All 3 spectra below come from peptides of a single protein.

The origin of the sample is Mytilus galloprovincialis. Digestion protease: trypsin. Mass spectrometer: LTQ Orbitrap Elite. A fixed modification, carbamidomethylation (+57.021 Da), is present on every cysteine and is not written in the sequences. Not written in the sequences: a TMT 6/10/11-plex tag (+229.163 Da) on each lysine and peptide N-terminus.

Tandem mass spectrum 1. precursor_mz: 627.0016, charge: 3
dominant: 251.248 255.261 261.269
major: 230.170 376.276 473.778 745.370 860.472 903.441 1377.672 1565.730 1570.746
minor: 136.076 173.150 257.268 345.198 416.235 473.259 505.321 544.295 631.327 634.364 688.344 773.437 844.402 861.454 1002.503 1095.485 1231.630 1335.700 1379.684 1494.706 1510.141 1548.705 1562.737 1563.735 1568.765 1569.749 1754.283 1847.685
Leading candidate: DAGASGGTGVSREEK
Match probability: 99%
Alternatives: -
Assignments: 230.170 = cleaved tag, 345.198 = b1, 376.276 = y1, 416.235 = b2, 473.259 = b3, 505.321 = y2, 544.295 = b4, 631.327 = b5, 634.364 = y3, 688.344 = b6, 745.370 = b7, 773.437 = y4-17, 860.472 = y5-17, 903.441 = b9, 1002.503 = b10, 1335.700 = y11

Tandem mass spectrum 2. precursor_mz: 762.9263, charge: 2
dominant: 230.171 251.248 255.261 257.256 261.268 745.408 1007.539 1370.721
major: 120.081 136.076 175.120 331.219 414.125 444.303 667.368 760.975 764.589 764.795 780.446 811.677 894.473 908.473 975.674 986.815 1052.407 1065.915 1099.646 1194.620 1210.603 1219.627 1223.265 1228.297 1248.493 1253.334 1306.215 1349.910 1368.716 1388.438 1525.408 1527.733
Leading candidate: TLWDYVIMVR
Match probability: 95%
Alternatives: -
Assignments: 136.076 = immonium Y, 175.120 = y1, 230.171 = cleaved tag, 331.219 = b1, 444.303 = b2, 745.408 = b4, 780.446 = y6, 908.473 = b5, 1007.539 = b6, 1194.620 = y9

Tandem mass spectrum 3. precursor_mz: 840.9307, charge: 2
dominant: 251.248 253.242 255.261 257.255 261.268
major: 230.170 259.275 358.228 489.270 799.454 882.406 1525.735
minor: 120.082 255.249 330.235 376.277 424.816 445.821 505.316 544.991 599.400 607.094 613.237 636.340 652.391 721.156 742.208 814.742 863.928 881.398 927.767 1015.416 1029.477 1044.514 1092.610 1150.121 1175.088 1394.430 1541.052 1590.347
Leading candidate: QMFMDFFEK
Match probability: 99%
Alternatives: -
Assignments: 120.082 = immonium F, 230.170 = cleaved tag, 330.235 = a1, 358.228 = b1, 376.277 = y1, 489.270 = b2, 505.316 = y2, 636.340 = b3, 652.391 = y3, 799.454 = y4, 882.406 = b5, 1029.477 = b6

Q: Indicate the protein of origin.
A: Dynein heavy chain, axonemal (MGAL_10B063050, A0A8B6DPS1).